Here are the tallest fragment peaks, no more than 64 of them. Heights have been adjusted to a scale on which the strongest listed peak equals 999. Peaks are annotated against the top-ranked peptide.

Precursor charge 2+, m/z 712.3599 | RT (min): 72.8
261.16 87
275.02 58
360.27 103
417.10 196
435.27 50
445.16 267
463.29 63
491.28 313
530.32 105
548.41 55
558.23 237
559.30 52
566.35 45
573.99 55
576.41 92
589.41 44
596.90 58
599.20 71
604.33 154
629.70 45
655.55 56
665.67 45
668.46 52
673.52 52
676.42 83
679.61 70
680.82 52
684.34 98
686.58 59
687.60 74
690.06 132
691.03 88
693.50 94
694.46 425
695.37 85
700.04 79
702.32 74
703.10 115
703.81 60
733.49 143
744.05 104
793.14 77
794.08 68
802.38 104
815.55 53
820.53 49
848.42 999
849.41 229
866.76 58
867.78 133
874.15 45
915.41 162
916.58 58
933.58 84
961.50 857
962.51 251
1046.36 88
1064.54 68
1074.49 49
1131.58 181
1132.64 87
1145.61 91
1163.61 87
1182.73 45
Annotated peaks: 261.16 (y2 +NK); 360.27 (y3 +V); 491.28 (y4 +M); 604.33 (y5 +I); 733.49 (y6 +E); 848.42 (y7 +D); 961.50 (y8 +I); 1131.58 (y10 +GL); 566.35 (y10²⁺); 463.29 (b4); 576.41 (b5 +I); 933.58 (b8 +DEI); 1064.54 (b9 +M); 1163.61 (b10 +V); 275.02 (b2-H2O); 445.16 (b4-H2O); 558.23 (b5-H2O); 802.38 (b7-H2O); 915.41 (b8-H2O); 1145.61 (b10-H2O); 435.27 (a4); 548.41 (a5); 849.41 (y7 13C); 916.58 (b8-H2O 13C); 962.51 (y8 13C); 1132.64 (y10 13C)
First choice: EYGLIDEIMVNK
Confidence in the match: near certain
Competing matches: none close
Formula: C63H102N14O21S; Monoisotopic mass: 1422.7065 Da; Explained intensity: 61%; Bond coverage: 8 of 11; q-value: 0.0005; Residues whose order the peaks leave open: E1-Y2, G3-L4, N11-K12

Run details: Protein cleavage by trypsin. Data were collected with CID fragmentation on LTQ Orbitrap Velos. Low-resolution MS/MS; allow 0.5 m/z on fragment masses.